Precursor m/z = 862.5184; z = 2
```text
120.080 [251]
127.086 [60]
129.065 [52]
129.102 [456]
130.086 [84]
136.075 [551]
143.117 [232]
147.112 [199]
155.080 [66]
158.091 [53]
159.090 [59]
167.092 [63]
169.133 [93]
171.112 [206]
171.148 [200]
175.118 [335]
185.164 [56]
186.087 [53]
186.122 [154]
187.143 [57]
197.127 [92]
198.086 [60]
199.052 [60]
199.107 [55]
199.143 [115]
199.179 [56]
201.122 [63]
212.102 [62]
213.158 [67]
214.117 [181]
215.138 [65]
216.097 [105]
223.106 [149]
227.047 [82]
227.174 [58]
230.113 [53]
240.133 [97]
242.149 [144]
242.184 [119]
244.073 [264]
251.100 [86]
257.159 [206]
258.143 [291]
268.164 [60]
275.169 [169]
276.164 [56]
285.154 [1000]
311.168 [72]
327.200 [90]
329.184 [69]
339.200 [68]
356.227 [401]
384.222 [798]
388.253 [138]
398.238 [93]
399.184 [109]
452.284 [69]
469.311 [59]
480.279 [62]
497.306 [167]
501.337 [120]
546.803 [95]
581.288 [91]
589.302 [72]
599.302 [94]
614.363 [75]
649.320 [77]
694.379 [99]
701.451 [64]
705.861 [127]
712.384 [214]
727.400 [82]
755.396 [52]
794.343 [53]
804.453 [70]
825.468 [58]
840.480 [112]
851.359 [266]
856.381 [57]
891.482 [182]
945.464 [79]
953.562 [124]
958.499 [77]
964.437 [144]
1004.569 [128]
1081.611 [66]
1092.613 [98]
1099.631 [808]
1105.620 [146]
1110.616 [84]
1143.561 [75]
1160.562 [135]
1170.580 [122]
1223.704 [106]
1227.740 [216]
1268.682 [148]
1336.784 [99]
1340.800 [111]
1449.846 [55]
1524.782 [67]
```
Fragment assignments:
| m/z | ion |
|---|---|
| 147.112 | y(1) +K |
| 275.169 | y(2) +Q |
| 388.253 | y(3) +I |
| 501.337 | y(4) +L |
| 701.451 | y(6) +SL |
| 1099.631 | y(10) |
| 1227.740 | y(11) +K |
| 614.363 | y(11) 2+ |
| 1340.800 | y(12) +L |
| 171.112 | b(2) +AV |
| 285.154 | b(3) +N |
| 384.222 | b(4) +V |
| 497.306 | b(5) +L |
| 1110.616 | b(11) |
| 1223.704 | b(12) +L |
| 1336.784 | b(13) +L |
| 1449.846 | b(14) +I |
| 129.102 | y(1)-H2O |
| 130.086 | y(1)-NH3 |
| 258.143 | y(2)-NH3 |
| 1081.611 | y(10)-H2O |
| 480.279 | b(5)-NH3 |
| 1092.613 | b(11)-H2O |
| 546.803 | b(11)-H2O 2+ |
| 143.117 | a(2) |
| 257.159 | a(3) |
| 356.227 | a(4) |
| 469.311 | a(5) |
| 327.200 | internal NVL |
| 399.184 | internal PTEA |
| 599.302 | internal PTEASL |
Shortlist: {"AVNVLKPTEASLLIQK": "99%"}
Formula: C78H138N20O23
Calculated mass: 1723.0244 Da
Error: -1.2 ppm
Share of listed intensity explained: 47%
Cleavages seen: 11 of 15
Protein: Biotin carboxylase (ACC2, B7GEB5)
Protein's organism: Phaeodactylum tricornutum
Measured neutral mass: 1723.022 Da

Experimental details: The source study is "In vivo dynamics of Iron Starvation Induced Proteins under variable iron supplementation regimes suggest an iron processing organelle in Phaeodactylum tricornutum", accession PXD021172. The sample material stems from Phaeodactylum tricornutum. Conditions of this sample: material: cells. The proteins had been digested by trypsin. The experiment used Q Exactive Plus as its mass spectrometer.